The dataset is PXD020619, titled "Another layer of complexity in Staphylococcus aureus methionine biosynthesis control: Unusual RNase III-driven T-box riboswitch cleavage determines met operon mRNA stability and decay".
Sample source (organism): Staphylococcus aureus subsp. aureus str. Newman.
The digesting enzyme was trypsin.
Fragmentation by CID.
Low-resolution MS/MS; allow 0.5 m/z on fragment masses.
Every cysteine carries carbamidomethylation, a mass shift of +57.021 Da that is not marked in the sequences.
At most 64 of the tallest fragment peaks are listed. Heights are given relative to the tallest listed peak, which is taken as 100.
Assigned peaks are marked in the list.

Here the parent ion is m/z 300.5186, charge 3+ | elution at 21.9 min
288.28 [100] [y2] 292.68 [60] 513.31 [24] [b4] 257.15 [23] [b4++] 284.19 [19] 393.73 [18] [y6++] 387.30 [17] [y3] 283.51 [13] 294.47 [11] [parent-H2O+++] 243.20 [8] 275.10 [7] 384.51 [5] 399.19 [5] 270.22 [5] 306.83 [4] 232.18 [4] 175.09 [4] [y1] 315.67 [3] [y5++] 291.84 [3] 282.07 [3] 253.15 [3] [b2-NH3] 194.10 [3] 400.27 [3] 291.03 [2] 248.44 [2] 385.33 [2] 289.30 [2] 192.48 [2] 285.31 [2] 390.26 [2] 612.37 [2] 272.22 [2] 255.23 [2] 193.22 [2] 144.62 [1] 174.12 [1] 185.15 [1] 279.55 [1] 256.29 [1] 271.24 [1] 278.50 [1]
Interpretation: IRNEVIR (prob. 99%)
Elemental formula: C38H70N14O11
Monoisotopic mass: 898.5348 Da
Error: -1.0 ppm
Explained intensity: 54%
Bonds covered: 5 of 6
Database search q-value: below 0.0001
From protein: Asparagine--tRNA ligase (asnS, A6QH05)
Position in protein: 132-138
Order taken from the database: N3-E4